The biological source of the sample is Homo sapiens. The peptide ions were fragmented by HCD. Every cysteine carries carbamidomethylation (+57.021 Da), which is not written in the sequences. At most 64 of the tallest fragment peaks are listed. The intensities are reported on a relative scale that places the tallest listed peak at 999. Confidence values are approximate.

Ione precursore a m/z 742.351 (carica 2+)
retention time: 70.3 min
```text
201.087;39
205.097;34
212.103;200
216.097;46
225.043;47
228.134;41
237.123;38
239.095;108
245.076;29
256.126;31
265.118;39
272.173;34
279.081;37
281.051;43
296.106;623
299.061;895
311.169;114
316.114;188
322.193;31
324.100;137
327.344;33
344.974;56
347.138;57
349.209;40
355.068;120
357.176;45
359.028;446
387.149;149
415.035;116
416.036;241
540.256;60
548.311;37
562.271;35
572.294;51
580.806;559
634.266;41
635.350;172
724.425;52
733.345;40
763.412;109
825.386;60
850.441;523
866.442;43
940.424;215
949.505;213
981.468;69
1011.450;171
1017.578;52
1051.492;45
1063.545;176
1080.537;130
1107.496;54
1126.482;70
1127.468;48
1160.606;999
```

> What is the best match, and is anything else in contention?
CYPNVSQSPYLR
Confidence in the match: 99%
Close rivals: none close

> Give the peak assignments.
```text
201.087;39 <?>
205.097;34 <?>
212.103;200 <int PN>
216.097;46 <int SQ>
225.043;47 <?>
228.134;41 <?>
237.123;38 <?>
239.095;108 <?>
245.076;29 <?>
256.126;31 <?>
265.118;39 <?>
272.173;34 <?>
279.081;37 <?>
281.051;43 <?>
296.106;623 <a2>
299.061;895 <?>
311.169;114 <int PNV>
316.114;188 <?>
322.193;31 <?>
324.100;137 <b2>
327.344;33 <?>
344.974;56 <?>
347.138;57 <?>
349.209;40 <?>
355.068;120 <?>
357.176;45 <?>
359.028;446 <?>
387.149;149 <?>
415.035;116 <?>
416.036;241 <?>
540.256;60 <?>
548.311;37 <?>
562.271;35 <?>
572.294;51 <y10-NH3++>
580.806;559 <y10++>
634.266;41 <b5>
635.350;172 <y5>
724.425;52 <?>
733.345;40 <prec-H2O++>
763.412;109 <y6>
825.386;60 <?>
850.441;523 <y7>
866.442;43 <?>
940.424;215 <?>
949.505;213 <y8>
981.468;69 <?>
1011.450;171 <?>
1017.578;52 <?>
1051.492;45 <?>
1063.545;176 <y9>
1080.537;130 <?>
1107.496;54 <?>
1126.482;70 <?>
1127.468;48 <?>
1160.606;999 <y10>
```

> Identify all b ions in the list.
b2 and b5.

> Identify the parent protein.
Protein O-GlcNAcase (OGA, O60502), residues 224 to 235.

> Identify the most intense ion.
m/z 1160.606 represents y10, namely the last 10 residues (PNVSQSPYLR), charge 1+.